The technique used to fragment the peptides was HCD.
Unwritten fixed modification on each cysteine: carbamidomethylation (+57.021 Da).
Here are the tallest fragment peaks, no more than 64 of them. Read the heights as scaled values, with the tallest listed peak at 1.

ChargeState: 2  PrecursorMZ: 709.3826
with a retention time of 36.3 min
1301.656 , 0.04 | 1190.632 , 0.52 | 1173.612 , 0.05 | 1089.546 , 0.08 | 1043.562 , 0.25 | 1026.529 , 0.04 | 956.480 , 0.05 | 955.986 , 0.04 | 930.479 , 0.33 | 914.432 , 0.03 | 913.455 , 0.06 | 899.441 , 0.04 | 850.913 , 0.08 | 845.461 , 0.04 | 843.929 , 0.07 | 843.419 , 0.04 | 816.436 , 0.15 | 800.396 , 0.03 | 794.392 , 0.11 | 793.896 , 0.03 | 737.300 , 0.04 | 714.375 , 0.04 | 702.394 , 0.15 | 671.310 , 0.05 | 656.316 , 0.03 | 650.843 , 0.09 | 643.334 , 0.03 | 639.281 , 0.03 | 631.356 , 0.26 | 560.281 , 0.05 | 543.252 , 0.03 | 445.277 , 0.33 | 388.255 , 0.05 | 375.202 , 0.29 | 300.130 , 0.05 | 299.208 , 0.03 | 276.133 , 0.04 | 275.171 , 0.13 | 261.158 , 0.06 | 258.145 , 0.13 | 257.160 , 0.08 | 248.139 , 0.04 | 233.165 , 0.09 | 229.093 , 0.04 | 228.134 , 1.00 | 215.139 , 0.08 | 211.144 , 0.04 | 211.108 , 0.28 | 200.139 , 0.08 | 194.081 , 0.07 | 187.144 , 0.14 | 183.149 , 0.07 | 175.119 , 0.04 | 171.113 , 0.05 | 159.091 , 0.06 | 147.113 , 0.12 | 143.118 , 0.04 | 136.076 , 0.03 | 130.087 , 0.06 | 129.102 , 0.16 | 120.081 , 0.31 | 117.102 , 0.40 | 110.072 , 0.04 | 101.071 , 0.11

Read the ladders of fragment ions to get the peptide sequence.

The uncharged mass of the precursor at m/z 709.3826 (2+) is 1416.751 Da.

The y ladder begins at 19.018 (water plus a proton) and is read from the C-terminus:
y1 147.113: +128.095 = K
y2 275.171: +128.058 = Q
y3 388.255: +113.084 = L/I
y4 445.277: +57.022 = G
y5 631.356: +186.079 = W
y6 702.394: +71.038 = A
y7 816.436: +114.042 = N
y8 930.479: +114.043 = N
y9 1043.562: +113.083 = L/I
y10 1190.632: +147.070 = F
Subtracting the last y ion from MH+: 227.13 = a mass that would fit A + R, or L/I + N, or Q + V

Here is the b series, read from the N-terminus and starting from a proton (1.007):
b2 228.134: +227.127 = a mass that would fit A + R, or L/I + N, or Q + V
b3 375.202: +147.068 = F

Putting the steps together: (227.127 Da)FLNNAWGLQK. This is not a full sequence. Mass does not tell L from I, so L stands for either.

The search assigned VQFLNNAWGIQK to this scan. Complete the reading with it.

- VQ: calculated 227.127, observed 227.127
Calculated mass 1416.751 Da; observed 1416.751 Da.

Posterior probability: 99%
Peak identities: 147.113 is y1, 275.171 is y2, 388.255 is y3, 445.277 is y4, 631.356 is y5, 702.394 is y6, 816.436 is y7, 930.479 is y8, 1043.562 is y9, 1190.632 is y10, 228.134 is b2, 375.202 is b3, 129.102 is y1-H2O, 130.087 is y1-NH3, 257.160 is y2-H2O, 258.145 is y2-NH3, 913.455 is y8-NH3, 1026.529 is y9-NH3, 1173.612 is y10-NH3, 1301.656 is y11-NH3, 211.108 is b2-NH3, 200.139 is a2, 143.118 is internal GI-CO, 171.113 is internal GI, 229.093 is internal NN, 233.165 is internal FL-CO, 248.139 is internal QF-CO, 261.158 is internal FL, 276.133 is internal QF, 300.130 is internal NNA, 101.071 is Imm-Q, 120.081 is Imm-F, 159.091 is Imm-W